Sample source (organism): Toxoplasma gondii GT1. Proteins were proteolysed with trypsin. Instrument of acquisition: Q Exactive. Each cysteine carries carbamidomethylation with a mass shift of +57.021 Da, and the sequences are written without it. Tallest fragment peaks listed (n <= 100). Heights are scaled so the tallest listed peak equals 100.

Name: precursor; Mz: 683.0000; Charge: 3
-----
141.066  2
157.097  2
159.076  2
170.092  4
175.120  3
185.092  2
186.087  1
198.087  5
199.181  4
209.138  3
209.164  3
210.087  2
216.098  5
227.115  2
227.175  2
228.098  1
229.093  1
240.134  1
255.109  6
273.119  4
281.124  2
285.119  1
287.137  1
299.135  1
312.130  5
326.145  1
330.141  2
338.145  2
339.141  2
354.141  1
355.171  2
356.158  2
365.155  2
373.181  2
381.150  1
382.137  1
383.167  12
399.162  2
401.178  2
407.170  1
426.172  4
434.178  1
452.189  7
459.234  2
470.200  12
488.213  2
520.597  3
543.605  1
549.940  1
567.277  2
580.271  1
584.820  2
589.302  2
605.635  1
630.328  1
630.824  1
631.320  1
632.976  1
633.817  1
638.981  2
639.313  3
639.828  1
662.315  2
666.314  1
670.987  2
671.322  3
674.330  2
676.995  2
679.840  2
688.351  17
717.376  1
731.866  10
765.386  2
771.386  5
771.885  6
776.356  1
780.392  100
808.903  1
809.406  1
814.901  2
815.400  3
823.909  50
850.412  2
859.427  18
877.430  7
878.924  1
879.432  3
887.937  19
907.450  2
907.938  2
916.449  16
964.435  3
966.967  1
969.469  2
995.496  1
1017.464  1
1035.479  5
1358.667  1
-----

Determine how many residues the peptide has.
23 residues long.

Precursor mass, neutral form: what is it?
Using (m/z − 1.00728) × 3, the mass is 2045.978 Da.

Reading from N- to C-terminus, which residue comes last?
The residue is arginine (R).

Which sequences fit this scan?
GGTGGASPSPTGSRPSLGSSSSR (0.99)

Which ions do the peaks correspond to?
141.07 -> int(GT-H2O) | 157.10 -> int(SP-CO) | 159.08 -> int(GT) | 175.12 -> y1 | 185.09 -> int(SP) | 186.09 -> int(GGA) | 198.09 -> b3-H2O | 216.10 -> b3 | 255.11 -> b4-H2O | 273.12 -> b4 | 287.14 -> int(TGGA) | 312.13 -> b5-H2O | 330.14 -> b5 | 373.18 -> a6 | 383.17 -> b6-H2O | 401.18 -> b6 | 470.20 -> b7-H2O | 488.21 -> b7 | 580.27 -> y6 | 589.30 -> y12 2+ | 630.82 -> y13-H2O 2+ | 639.83 -> y13 2+ | 677.00 -> precursor-H2O 3+ | 679.84 -> y14-NH3 2+ | 688.35 -> y14 2+ | 731.87 -> y15 2+ | 771.39 -> y16-H2O 2+ | 771.89 -> y16-NH3 2+ | 780.39 -> y8 | 814.90 -> y17-H2O 2+ | 815.40 -> y17-NH3 2+ | 823.91 -> y17 2+ | 850.41 -> y18-H2O 2+ | 859.43 -> y18 2+ | 877.43 -> y9 | 878.92 -> y19-H2O 2+ | 879.43 -> y19-NH3 2+ | 887.94 -> y19 2+ | 907.45 -> y20-H2O 2+ | 907.94 -> y20-NH3 2+ | 916.45 -> y20 2+ | 966.97 -> y21 2+ | 1358.67 -> y14-NH3

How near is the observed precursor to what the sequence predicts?
Calculated m/z: 682.9982; error: +2.7 ppm.

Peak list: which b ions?
b3, b4, b5, b6 and b7.

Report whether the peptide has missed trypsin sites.
No missed cleavages.

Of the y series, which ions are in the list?
y1, y6, y8, y9, y12, y13, y14, y15, y17, y18, y19, y20 and y21.